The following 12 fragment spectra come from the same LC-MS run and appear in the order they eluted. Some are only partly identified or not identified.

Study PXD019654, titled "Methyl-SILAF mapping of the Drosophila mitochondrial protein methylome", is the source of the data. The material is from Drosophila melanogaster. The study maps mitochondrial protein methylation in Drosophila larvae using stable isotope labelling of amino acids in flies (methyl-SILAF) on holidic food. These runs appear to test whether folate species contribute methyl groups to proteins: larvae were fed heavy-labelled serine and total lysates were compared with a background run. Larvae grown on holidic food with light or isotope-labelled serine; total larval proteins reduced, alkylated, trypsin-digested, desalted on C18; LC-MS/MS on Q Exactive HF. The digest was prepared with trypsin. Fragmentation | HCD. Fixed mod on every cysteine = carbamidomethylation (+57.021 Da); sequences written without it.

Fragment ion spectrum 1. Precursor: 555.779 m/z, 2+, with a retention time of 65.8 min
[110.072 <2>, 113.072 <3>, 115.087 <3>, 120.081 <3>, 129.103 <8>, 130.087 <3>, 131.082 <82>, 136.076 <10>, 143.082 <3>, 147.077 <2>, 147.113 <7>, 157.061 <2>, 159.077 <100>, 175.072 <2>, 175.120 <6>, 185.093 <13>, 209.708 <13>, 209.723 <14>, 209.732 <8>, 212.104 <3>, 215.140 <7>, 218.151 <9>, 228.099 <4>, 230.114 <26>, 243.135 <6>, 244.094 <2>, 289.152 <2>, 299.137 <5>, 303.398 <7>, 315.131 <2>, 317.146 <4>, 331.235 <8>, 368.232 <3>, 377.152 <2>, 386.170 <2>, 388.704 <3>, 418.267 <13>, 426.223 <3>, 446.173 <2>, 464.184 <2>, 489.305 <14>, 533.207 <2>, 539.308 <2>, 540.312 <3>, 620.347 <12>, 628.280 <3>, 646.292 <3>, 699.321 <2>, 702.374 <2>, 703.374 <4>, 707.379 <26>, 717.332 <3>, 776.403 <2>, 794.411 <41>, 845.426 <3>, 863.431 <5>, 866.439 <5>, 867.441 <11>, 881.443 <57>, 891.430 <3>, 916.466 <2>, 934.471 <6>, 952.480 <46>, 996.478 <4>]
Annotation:
ion	m/z
y1	147.113
y2	218.151
y3	331.235
y4	418.267
y5	489.305
y6	620.347
y7	707.379
y8	794.411
y9	881.443
y10	952.480
b2	159.077
b3	230.114
b4	317.146
y1-H2O	129.103
y1-NH3	130.087
y8-H2O	776.403
y8-H2O++	388.704
y9-H2O	863.431
y10-H2O	934.471
b3-H2O	212.104
b4-H2O	299.137
b5-H2O	386.170
a2	131.082
a4	289.152
int. AA-CO	115.087
int. AA	143.082
int. SS-CO	147.077
int. SS-H2O	157.061
int. SS	175.072
int. SSMA	377.152
What it could be:
#1 SAASSSMASLAK 0.99

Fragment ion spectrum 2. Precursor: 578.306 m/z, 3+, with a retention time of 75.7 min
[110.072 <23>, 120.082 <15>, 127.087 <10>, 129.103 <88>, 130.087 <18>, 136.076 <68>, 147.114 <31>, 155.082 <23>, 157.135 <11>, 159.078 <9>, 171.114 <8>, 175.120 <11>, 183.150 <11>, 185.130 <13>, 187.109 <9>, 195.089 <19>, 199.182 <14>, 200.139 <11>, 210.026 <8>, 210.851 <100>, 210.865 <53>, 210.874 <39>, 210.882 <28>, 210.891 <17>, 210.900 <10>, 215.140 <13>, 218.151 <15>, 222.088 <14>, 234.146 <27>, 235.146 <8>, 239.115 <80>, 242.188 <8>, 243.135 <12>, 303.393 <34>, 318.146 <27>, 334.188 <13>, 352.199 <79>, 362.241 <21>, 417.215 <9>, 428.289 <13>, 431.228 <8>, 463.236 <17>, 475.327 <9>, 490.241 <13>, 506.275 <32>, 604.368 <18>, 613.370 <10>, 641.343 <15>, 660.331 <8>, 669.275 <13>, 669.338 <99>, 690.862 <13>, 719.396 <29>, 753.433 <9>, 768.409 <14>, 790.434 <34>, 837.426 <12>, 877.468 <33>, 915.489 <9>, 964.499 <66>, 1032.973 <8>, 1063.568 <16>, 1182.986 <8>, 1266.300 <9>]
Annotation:
ion	m/z
y1	147.114
y2	234.146
y3	362.241
y4	475.327
y5	604.368
y6	719.396
y7	790.434
y8	877.468
y9	964.499
y10	1063.568
y13++	690.862
b2	239.115
b3	352.199
b5	506.275
b6	669.338
b7	768.409
y1-H2O	129.103
y1-NH3	130.087
b3-H2O	334.188
b8-H2O	837.426
a6	641.343
int. PG-CO	127.087
int. PG	155.082
int. SA	159.078
int. VS	187.109
int. EL-CO	215.140
int. LK	242.188
int. EL	243.135
int. PGY	318.146
int. PGYV	417.215
int. LPGY	431.228
imm(H)	110.072
imm(Y)	136.076
What it could be:
#1 THLPGYVSSADELKSK at M+1 0.99

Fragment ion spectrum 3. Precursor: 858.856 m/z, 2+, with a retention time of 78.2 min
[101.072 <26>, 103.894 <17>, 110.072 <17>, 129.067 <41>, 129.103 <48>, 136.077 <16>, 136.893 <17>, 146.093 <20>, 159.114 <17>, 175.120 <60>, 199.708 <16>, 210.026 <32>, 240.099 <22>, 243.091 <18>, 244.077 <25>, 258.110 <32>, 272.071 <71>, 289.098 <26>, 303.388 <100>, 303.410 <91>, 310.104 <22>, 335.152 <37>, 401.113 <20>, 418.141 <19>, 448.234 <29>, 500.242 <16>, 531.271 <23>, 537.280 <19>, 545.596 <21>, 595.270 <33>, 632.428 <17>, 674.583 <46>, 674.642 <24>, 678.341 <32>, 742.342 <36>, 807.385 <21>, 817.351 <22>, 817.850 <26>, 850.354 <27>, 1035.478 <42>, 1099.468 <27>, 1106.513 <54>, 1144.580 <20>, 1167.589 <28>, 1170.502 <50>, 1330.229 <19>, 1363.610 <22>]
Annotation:
ion	m/z
y1	175.120
y2	335.152
y3	448.234
y4	595.270
y5	742.342
y8	1099.468
y9	1170.502
b2	289.098
b3	418.141
y4-CH4SO	531.271
y5-CH4SO	678.341
y6-CH4SO	807.385
y8-CH4SO	1035.478
y9-CH4SO	1106.513
y11-CH4SO	1363.610
b2-NH3	272.071
b3-NH3	401.113
a1	101.072
What it could be:
#1 QCEQANNEFM(+15.99)LCR at M+1 0.99

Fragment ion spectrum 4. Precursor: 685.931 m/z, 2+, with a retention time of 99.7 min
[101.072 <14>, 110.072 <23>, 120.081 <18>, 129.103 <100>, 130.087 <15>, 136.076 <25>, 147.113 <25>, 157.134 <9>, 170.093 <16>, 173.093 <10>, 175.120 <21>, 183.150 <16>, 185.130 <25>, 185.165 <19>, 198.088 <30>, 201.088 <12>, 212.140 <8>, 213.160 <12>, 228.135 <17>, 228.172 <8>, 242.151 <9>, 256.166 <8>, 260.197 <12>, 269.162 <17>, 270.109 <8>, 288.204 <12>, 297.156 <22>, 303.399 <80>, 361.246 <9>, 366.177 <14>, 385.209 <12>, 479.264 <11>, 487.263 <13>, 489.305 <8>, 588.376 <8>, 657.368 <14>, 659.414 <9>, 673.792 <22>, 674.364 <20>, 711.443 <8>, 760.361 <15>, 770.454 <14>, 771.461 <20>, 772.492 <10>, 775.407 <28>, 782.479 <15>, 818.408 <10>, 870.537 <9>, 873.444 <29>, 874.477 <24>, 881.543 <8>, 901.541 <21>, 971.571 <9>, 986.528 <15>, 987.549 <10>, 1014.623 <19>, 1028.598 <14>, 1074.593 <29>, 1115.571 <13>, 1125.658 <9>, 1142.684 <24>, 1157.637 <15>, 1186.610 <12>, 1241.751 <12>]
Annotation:
ion	m/z
y1	147.113
y2	260.197
y3	361.246
y4	489.305
y5	588.376
y6	659.414
y7	772.492
y8	901.541
y9	1014.623
y10	1142.684
y11	1241.751
b2	228.172
b6	711.443
b7	782.479
b8	881.543
y1-H2O	129.103
y1-NH3	130.087
y10-NH3	1125.658
imm(Q)	101.072
What it could be:
#1 KVQLELAVQTLK at M+1 0.99

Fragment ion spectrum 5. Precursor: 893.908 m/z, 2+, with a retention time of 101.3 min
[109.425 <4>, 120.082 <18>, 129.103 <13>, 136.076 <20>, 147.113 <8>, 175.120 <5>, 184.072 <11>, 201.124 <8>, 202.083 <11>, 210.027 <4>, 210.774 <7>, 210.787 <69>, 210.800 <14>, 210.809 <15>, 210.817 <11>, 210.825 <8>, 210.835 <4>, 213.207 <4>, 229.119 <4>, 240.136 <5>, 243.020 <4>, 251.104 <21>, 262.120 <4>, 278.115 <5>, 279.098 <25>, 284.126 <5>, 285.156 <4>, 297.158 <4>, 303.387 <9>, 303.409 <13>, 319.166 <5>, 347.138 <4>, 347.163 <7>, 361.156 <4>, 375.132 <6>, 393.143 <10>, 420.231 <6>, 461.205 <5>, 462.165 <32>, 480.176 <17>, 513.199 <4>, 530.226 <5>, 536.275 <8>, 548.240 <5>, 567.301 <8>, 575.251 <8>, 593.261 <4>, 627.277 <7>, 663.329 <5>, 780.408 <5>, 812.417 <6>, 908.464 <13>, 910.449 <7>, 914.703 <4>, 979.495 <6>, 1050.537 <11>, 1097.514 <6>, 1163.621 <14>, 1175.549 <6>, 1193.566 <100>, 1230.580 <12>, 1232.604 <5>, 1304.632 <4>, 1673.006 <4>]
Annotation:
ion	m/z
y1	147.113
y3	420.231
y4	567.301
y7	910.449
y10	1193.566
b2	279.098
b3	393.143
b4	480.176
b5	593.261
y1-H2O	129.103
y10-H2O	1175.549
b3-H2O	375.132
b4-H2O	462.165
b5-H2O	575.251
a2	251.104
int. NS-H2O	184.072
int. SL	201.124
int. NS	202.083
int. YN	278.115
int. PGE	284.126
int. PGENTQ	627.277
imm(F)	120.082
imm(Y)	136.076
What it could be:
#1 DYNSLPGENTQFCIK at M+1 0.90

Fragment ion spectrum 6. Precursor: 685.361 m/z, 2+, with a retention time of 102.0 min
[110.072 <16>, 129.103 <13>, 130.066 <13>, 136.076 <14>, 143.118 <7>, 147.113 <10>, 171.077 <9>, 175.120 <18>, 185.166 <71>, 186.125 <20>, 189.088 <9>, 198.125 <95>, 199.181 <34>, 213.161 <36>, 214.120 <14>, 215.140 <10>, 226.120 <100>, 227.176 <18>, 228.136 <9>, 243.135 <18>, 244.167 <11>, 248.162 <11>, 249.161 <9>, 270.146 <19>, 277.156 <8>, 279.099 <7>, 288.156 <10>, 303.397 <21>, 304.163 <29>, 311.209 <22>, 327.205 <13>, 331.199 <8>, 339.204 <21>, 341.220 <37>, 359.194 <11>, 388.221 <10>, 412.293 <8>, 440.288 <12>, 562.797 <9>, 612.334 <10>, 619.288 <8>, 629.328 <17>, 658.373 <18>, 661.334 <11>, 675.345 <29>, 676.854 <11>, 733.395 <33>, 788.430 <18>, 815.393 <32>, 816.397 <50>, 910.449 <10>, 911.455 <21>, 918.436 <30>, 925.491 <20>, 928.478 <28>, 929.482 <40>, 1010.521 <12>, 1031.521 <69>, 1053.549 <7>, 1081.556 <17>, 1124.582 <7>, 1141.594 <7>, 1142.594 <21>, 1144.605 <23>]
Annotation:
ion	m/z
y1	147.113
y8	910.449
b2	189.088
b3	288.156
b4	359.194
y1-H2O	129.103
b2-H2O	171.077
b3-H2O	270.146
a4	331.199
parent-H2O++	675.345
y8 13C	911.455
What it could be:
#1 STVAVNFACSLAK at M+2 0.65

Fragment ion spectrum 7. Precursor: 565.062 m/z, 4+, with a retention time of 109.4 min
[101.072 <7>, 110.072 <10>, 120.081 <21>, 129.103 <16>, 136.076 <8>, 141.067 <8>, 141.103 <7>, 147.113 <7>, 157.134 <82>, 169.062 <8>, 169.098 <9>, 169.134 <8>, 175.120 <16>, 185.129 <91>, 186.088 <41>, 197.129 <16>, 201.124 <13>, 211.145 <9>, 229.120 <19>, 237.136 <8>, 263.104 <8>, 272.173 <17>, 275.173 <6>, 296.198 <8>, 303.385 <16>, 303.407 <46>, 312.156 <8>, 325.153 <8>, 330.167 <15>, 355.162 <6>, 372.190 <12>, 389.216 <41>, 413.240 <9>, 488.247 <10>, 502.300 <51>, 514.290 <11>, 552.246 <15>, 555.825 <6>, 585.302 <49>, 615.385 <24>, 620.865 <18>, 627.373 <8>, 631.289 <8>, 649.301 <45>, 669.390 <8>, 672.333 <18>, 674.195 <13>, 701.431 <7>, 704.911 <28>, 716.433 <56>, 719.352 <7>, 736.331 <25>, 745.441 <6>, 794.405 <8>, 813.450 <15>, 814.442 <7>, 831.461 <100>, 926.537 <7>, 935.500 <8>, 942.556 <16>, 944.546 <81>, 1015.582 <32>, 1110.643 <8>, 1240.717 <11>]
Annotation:
ion	m/z
y1	175.120
y4	552.246
y5	649.301
y5++	325.153
y6	736.331
b2	186.088
b11	1240.717
b11++	620.865
b12++	669.390
b13++	704.911
y4-CH4SO	488.247
y5-CH4SO	585.302
y5-H2O	631.289
y6-CH4SO	672.333
b2-NH3	169.062
imm(H)	110.072
What it could be:
#1 ANLPEHIRVPLPALSPTM(+15.99)ER 0.90

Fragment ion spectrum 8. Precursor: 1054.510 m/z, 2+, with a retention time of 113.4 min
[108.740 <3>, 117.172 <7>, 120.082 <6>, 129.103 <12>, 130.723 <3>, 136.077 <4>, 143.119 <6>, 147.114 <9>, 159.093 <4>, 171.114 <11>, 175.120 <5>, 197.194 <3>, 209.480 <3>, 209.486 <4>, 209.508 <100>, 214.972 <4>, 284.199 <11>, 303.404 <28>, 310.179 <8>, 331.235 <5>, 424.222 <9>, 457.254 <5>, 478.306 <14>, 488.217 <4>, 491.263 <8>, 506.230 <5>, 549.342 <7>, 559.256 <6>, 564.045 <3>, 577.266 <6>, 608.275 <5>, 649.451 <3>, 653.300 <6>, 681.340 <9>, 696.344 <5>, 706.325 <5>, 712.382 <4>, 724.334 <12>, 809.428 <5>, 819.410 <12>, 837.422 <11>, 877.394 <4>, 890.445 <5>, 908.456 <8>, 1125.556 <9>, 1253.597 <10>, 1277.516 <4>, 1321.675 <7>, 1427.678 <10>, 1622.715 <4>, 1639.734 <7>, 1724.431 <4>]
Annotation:
ion	m/z
y1	147.114
y2	310.179
y3	424.222
y5	681.340
y10	1253.597
y13	1639.734
y14++	877.394
b2	171.114
b3	284.199
b13	1427.678
y1-H2O	129.103
y13-NH3	1622.715
a2	143.119
imm(Y)	136.077
imm(W)	159.093
What it could be:
#1 AVLANPECPPQIDWANYK and a sodium ion in place of a proton (+21.982 Da), position not fixed by the fragments 0.90

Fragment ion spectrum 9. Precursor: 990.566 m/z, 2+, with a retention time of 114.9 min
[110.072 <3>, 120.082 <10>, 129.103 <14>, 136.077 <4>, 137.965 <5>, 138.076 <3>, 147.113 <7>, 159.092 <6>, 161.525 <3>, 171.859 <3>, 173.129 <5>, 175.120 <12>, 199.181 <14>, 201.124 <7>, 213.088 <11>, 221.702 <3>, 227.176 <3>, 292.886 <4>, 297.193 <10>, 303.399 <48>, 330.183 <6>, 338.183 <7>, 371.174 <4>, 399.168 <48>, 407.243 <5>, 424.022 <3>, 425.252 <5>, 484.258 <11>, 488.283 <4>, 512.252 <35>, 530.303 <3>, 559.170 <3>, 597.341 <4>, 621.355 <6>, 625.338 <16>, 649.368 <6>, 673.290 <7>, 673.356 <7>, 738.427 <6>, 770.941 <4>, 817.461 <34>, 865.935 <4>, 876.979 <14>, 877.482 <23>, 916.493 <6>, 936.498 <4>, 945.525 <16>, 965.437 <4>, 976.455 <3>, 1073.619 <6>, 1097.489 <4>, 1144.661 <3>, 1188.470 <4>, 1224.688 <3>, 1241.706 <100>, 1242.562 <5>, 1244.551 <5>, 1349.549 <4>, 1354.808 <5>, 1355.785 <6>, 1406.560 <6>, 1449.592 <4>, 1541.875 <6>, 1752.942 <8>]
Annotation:
ion	m/z
y1	175.120
y2	338.183
y5	649.368
y7	817.461
y8	945.525
y9	1073.619
y10	1144.661
y11	1241.706
y11++	621.355
y12	1354.808
y15	1752.942
y15++	876.979
b2	227.176
b5	625.338
b6	738.427
b14++	770.941
y11-NH3	1224.688
a2	199.181
a5	597.341
int. PD	213.088
int. PAK	297.193
int. PDW	399.168
int. PAKQ	425.252
int. IPDW	512.252
imm(Y)	136.077
imm(W)	159.092
y15++ 13C	877.482
What it could be:
#1 IIPDWLPAKQPAPITYR at M+1 0.99

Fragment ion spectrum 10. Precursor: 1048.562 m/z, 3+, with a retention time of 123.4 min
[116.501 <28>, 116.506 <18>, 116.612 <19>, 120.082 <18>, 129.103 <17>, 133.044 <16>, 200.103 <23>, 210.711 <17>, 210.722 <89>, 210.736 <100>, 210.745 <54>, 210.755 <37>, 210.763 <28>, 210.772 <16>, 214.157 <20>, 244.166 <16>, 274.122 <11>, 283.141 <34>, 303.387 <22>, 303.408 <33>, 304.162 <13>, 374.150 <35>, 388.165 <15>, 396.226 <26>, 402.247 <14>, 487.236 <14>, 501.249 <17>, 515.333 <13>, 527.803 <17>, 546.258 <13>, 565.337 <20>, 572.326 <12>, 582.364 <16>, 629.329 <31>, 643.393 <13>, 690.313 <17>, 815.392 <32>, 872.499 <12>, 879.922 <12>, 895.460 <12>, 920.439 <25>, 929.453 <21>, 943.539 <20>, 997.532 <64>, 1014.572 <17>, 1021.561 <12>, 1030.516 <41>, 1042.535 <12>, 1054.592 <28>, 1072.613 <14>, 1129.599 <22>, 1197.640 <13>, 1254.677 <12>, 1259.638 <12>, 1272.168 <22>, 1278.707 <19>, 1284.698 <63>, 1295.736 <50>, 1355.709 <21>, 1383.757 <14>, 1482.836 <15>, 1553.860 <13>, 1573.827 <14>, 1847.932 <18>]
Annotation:
ion	m/z
y3	402.247
y9	1072.613
y11	1284.698
y12	1383.757
y13	1482.836
y14	1553.860
y23++	1272.168
b3	374.150
b4	487.236
y9-H2O	1054.592
y9-H2O++	527.803
parent-NH3+++	1042.535
imm(C(cam))	133.044
What it could be:
#1 VNCILPGYIDTPM(+15.99)VAVVPDSVKQEVVQR at M+1 0.80
#2 VNCILP(+15.99)GYIDTPMVAVVPDSVKQEVVQR at M+1 0.05

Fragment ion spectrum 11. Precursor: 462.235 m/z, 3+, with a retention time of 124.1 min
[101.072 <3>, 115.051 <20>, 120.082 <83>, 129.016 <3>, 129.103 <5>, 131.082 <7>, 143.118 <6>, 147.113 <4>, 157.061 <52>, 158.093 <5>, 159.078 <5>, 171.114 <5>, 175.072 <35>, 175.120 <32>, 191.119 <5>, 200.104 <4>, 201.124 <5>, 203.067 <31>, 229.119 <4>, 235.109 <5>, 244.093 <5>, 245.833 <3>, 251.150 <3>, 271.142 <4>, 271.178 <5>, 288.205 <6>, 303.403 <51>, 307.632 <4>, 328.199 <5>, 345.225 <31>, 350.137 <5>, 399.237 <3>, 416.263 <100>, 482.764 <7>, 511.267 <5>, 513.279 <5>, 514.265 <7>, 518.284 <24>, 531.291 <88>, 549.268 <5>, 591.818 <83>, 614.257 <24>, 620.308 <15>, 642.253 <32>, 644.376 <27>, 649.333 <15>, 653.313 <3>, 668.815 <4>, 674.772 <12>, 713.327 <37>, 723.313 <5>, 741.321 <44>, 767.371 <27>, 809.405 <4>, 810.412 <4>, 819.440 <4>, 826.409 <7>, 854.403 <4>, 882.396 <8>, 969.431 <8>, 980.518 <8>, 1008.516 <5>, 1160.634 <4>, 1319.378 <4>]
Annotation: none made
What it could be: no confident match

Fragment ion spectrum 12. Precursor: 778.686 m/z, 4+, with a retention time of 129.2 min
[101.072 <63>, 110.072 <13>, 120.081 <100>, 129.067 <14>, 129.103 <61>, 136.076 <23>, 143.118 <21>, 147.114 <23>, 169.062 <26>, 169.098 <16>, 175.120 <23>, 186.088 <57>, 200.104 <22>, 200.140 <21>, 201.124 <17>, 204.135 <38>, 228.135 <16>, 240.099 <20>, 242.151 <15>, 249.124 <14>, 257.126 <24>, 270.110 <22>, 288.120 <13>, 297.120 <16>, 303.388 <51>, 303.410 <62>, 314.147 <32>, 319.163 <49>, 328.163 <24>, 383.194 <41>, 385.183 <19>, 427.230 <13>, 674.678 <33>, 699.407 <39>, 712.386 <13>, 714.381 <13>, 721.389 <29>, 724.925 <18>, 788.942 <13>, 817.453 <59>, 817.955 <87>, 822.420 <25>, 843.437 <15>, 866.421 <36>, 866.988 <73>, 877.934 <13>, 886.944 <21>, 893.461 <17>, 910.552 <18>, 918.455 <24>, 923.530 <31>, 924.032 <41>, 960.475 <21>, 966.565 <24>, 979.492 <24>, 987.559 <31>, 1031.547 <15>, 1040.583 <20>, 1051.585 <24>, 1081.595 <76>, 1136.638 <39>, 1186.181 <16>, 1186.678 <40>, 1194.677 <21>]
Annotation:
ion	m/z
y1	175.120
y13++	788.942
y14++	817.453
y15++	866.988
y16++	923.530
y17++	987.559
y18++	1051.585
y20++	1136.638
y21++	1186.181
b2	186.088
b3	314.147
b4	385.183
b2-NH3	169.062
b3-NH3	297.120
b8-NH3	822.420
int. QQA	328.163
int. AQQV	427.230
imm(Q)	101.072
imm(H)	110.072
imm(F)	120.081
y14++ 13C	817.955
y16++ 13C	924.032
y21++ 13C	1186.678
What it could be:
#1 GQQAQQVVGIQQLVGENGRFPQHLLLPR at M+1 0.90